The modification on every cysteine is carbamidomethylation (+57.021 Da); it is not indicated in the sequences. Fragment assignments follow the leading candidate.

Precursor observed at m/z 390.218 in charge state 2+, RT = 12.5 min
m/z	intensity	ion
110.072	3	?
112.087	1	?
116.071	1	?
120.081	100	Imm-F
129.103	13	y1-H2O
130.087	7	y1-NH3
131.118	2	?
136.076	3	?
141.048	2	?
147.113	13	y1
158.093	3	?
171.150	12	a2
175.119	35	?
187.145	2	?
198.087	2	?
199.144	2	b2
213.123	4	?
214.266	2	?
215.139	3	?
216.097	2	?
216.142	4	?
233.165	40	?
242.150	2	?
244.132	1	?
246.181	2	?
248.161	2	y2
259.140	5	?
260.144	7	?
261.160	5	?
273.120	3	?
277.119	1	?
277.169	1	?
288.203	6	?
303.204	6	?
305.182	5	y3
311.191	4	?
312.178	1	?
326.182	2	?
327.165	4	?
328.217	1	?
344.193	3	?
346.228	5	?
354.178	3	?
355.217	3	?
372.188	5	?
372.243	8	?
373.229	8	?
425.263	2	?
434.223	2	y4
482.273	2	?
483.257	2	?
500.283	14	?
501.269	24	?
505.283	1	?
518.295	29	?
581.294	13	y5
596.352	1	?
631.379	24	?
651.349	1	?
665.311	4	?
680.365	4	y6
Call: VVFEGTK (confident, 99%)
Mods: none | Theoretical neutral mass: 778.4225 Da | Explained intensity: 37% | Cleavages seen: 6 of 6 | From protein: Meprin A subunit (mep1bb, E7FDT4) | Neutral mass: 778.421 Da | Residues whose order the peaks leave open: none

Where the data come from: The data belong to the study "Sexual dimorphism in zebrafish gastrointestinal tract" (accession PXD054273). Source species: Danio rerio. Experimental condition: material: gastrointestinal tract. The peptides come from proteins digested with trypsin. Precursors were fragmented using HCD; instrument: Q Exactive HF.